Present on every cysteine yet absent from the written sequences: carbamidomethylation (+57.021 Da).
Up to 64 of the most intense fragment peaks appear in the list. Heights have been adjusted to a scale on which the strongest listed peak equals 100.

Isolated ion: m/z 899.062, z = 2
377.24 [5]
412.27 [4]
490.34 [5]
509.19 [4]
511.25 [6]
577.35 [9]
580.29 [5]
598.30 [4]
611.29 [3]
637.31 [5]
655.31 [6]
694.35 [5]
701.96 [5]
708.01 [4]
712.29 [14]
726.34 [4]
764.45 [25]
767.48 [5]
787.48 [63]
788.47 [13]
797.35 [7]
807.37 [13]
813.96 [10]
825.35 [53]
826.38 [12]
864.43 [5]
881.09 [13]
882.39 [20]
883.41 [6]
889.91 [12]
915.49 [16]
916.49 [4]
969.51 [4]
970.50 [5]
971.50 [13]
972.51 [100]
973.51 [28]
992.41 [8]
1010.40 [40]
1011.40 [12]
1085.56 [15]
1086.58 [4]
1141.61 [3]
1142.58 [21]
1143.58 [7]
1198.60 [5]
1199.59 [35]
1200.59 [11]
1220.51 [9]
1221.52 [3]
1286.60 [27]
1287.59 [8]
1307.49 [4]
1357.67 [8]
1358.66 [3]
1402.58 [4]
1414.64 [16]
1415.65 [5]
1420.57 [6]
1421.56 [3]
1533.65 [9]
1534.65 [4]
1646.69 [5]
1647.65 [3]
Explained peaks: y3 +LLK[+4.0251] 377.24 | y4 +L 490.34 | y5 +S 577.35 | y7 +PL 787.48 | y8 +Q 915.49 | y9 +G 972.51 | y10 +I 1085.56 | y11 +G 1142.58 | y12 +G 1199.59 | y13 +S 1286.60 | y14 +A 1357.67 | y15 +G 1414.64 | y15++ 708.01 | y16++ +L 764.45 | y17++ +V 813.96 | b6 511.25 | b7 +S 598.30 | b8 +G 655.31 | b9 +G 712.29 | b10 +I 825.35 | b11 +G 882.39 | b12 +Q 1010.40 | b14 +PL 1220.51 | b15 +S 1307.49 | b16 +L 1420.57 | b17 +L 1533.65 | b7-H2O 580.29 | b8-H2O 637.31 | b9-H2O 694.35 | b10-H2O 807.37 | b11-H2O 864.43 | b12-H2O 992.41 | b16-H2O 1402.58 | a5 412.27 | a10 797.35 | precursor-H2O++ 889.91 | y7 isotope 788.47 | b10 isotope 826.38 | b11 isotope 883.41 | y8 isotope 916.49 | y9 isotope 973.51 | b12 isotope 1011.40 | y10 isotope 1086.58 | y11 isotope 1143.58 | y12 isotope 1200.59 | b14 isotope 1221.52 | y13 isotope 1287.59 | y14 isotope 1358.66 | y15 isotope 1415.65 | b16 isotope 1421.56 | b17 isotope 1534.65
Putative peptide: VAVLGASGGIGQPLSLLLK[+4.0251] [99%]
Modifications: a SILAC label on K19
Molecular formula: C82H141[2H]4N21O23
Share of listed intensity explained: 91%
Cleavages seen: 15 of 18
From protein: Malate dehydrogenase, mitochondrial (MDH2, P40926)
Species: Homo sapiens
Measured neutral mass: 1796.109 Da

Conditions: The material is from Homo sapiens. Experimental condition: strain: 293T; material: cell lysate; extract: streptavidin affinity purification. Digestion of the proteins employed trypsin. Note that the instrument was LTQ Orbitrap Velos. Fragment tolerance: 0.5 m/z.